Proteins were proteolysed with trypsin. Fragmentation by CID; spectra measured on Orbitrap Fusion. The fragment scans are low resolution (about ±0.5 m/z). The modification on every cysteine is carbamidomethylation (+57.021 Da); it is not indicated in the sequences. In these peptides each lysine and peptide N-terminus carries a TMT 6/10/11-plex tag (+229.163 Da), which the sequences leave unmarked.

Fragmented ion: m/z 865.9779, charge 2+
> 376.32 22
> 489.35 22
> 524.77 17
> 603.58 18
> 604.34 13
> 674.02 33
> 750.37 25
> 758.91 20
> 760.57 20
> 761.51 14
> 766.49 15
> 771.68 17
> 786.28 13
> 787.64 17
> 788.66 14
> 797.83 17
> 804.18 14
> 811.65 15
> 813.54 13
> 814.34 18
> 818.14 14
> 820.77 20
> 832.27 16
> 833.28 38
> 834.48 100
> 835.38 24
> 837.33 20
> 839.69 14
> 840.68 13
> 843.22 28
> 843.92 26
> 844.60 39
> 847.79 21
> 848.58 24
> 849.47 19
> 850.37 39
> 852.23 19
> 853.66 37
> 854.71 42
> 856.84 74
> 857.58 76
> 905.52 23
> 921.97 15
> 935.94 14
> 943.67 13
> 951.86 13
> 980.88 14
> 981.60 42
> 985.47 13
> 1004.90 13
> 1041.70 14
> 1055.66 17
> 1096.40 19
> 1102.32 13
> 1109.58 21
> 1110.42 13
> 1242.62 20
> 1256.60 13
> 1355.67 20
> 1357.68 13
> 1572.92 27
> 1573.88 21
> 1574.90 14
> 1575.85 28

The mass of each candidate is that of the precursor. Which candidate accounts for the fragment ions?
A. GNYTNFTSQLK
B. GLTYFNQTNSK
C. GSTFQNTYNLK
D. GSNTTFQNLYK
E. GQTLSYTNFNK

The answer is GSTFQNTYNLK, option C. Matched b and y ions by option: 4 for A, 3 for B, 11 for C, 6 for D and 5 for E.

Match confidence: 99%
Peak annotations: 376.32 is y1; 489.35 is y2; 750.37 is b5; 766.49 is y4; 856.84 is prec-H2O(2+); 981.60 is y6; 1109.58 is y7; 1110.42 is y7 isotope; 1242.62 is b9; 1256.60 is y8; 1355.67 is b10; 1357.68 is y9